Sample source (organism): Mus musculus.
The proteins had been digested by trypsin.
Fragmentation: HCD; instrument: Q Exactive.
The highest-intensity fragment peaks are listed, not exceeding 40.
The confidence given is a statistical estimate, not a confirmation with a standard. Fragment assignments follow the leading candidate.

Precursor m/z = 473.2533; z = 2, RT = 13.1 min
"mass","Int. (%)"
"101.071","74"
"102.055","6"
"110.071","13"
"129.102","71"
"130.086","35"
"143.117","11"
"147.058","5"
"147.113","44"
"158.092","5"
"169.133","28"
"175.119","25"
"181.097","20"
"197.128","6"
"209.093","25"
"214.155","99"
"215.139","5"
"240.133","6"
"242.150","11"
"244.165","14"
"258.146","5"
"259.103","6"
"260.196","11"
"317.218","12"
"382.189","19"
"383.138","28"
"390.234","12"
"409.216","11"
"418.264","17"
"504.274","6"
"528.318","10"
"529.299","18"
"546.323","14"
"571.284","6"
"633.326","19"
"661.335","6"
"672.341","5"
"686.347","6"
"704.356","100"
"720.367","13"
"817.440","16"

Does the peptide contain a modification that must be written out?
Yes, record carbamidomethylation on the N-terminus.

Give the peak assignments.
* 147.11 = y1
* 390.23 = y4
* 504.27 = y5
* 704.36 = y7
* 817.44 = y8
* 242.15 = b2
* 129.10 = y1-H2O
* 130.09 = y1-NH3
* 686.35 = y7-H2O
* 101.07 = a1
* 214.16 = a2
* 259.10 = internal NSG
* 102.06 = imm(E)

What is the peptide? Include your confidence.
#1 (cam)-ALAENSGVK, probability 0.85